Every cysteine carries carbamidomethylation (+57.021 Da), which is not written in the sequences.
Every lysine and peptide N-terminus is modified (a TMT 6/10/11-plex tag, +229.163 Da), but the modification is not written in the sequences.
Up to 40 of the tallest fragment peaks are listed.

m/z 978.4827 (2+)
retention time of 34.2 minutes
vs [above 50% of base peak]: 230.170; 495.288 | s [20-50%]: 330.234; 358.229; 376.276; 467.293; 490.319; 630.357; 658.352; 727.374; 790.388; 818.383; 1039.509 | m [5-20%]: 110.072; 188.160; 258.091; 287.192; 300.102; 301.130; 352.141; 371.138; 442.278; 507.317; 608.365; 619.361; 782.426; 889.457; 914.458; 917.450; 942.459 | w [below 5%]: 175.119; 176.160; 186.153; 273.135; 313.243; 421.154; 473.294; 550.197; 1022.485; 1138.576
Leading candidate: GAHYCVPCYENK [confident]
Modified residues: only the fixed ones; Elemental formula: C80[13C]8H132N20[15N]2O24S2; Monoisotopic mass: 1954.9435 Da; Bonds covered: 11 of 11; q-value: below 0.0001; From protein: Four and a half LIM domains protein 3 (Fhl3, Q9R059); Position in protein: 146-157; Taxon: Mus musculus; Measured neutral mass: 1954.951 Da; Stretches of unproven order: none
Peak annotations: 230.170: intact tag, 495.288: b3, 1039.509: y6, 818.383: b5, 358.229: b2, 376.276: y1, 467.293: a3, 790.388: a5, 658.352: b4, 330.234: a2, 490.319: y2, 630.357: a4, 889.457: a6, 287.192: b1, 110.072: immonium H, 917.450: b6, 782.426: y4, 258.091: internal-PC, 619.361: y3, 301.130: internal-HY, 942.459: y5, 550.197: internal-PCYE, 473.294: y2-NH3, 1138.576: y7, 273.135: internal-HY-CO, 421.154: internal-PCY, 1022.485: y6-NH3

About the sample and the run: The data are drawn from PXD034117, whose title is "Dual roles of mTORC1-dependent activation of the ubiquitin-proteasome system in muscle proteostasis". The sample analysed here came from Mus musculus. Conditions of this sample: material: skeletal muscle. Digestion: trypsin. Instrument: Q Exactive HF.